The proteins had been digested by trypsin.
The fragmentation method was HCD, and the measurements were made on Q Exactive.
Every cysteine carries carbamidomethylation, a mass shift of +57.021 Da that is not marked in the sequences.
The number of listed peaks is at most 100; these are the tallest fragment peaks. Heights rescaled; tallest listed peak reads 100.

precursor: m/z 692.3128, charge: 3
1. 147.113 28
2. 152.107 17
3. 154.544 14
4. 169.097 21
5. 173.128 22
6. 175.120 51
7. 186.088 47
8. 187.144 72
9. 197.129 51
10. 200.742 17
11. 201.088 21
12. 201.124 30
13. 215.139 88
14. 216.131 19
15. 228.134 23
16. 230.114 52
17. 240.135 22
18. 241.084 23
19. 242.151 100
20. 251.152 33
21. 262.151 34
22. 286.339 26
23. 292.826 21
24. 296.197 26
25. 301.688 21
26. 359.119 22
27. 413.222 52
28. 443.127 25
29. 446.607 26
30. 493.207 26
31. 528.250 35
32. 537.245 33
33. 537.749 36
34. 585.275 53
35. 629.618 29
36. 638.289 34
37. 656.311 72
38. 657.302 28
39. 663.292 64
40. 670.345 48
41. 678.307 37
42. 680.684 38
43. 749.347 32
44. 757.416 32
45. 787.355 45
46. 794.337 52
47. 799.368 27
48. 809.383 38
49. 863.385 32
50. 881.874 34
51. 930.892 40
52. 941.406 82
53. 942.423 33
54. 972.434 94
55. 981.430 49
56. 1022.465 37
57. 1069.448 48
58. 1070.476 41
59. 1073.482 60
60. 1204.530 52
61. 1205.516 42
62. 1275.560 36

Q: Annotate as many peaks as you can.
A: 175.120 -> y1; 413.222 -> y3; 528.250 -> y4; 585.275 -> y5; 656.311 -> y6; 787.355 -> y7; 972.434 -> y9; 1073.482 -> y10; 537.245 -> y10++; 1204.530 -> y11; 1275.560 -> y12; 638.289 -> y12++; 930.892 -> y17++; 981.430 -> y18++; 215.139 -> b2; 197.129 -> b2-H2O; 296.197 -> b3-H2O; 187.144 -> a2; 359.119 -> internal-DDQ; 537.749 -> y10++ iso1

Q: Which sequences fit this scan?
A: LTVDDQQAMTGQMAGDHTR
Chance of being right: 0.99
Not ruled out: nothing close
Likely also present: IHVSDQELQSANASVDDSR, charge 3, m/z 691.00; its peaks: 251.152 -> b2; 262.151 -> y2; 678.307 -> y6; 749.347 -> y7; 809.383 -> b7; 863.385 -> y8